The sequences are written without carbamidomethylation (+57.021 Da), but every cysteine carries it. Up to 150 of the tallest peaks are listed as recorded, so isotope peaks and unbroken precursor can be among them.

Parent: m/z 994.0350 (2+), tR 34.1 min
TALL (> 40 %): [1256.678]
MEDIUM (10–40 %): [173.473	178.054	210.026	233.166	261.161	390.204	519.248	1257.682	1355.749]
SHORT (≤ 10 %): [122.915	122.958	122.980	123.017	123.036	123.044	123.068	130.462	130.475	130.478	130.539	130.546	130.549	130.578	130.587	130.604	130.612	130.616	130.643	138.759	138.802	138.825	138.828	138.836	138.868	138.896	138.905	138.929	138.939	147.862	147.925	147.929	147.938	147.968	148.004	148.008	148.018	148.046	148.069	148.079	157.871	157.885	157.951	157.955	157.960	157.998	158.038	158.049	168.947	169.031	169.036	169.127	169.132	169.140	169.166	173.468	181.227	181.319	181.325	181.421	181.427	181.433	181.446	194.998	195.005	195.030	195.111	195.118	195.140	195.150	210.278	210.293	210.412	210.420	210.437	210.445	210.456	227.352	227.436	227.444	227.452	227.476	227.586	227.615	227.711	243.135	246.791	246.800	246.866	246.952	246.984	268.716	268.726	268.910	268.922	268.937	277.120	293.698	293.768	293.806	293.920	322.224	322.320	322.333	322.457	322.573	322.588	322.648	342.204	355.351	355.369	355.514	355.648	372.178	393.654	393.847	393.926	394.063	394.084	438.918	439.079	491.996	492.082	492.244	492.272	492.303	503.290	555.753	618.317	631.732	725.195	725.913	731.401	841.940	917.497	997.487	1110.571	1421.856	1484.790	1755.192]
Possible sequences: {"LFELEVPEIAENTIEIK": "highly likely, 90%"}
Intensity explained: 22%; Backbone bonds with an ion: 6 of 16; Protein: Transcription termination/antitermination protein NusA (nusA, Q1Q1G4); Residues: 176-192; Observed mass: 1986.055 Da
Fragment matches: 233.166 a2, 261.161 b2, 342.204 LEV internal, 372.178 ELE internal, 390.204 b3, 503.290 b4, 519.248 FELE internal, 731.401 b6, 917.497 y8, 1256.678 y11, 1257.682 y11+i, 1355.749 y12, 1484.790 y13

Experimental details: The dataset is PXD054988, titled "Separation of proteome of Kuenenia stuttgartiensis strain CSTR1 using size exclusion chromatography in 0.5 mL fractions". Sample species: Candidatus Kuenenia stuttgartensis. French press lysis, SEC (Superdex 200, 100 mM ammonium bicarbonate), GAPDH internal standard, DTT/IAA, trypsin digestion, C18 desalting, nano-LC-MS/MS on Orbitrap Fusion, 60 min gradient. Sample conditions: run type: fraction series; strain: CSTR1; material: cell extract; extract: size exclusion fraction F4 (0.5 mL); fraction: F4. Enzyme used for proteolysis: trypsin. Acquisition: HCD on Orbitrap Fusion.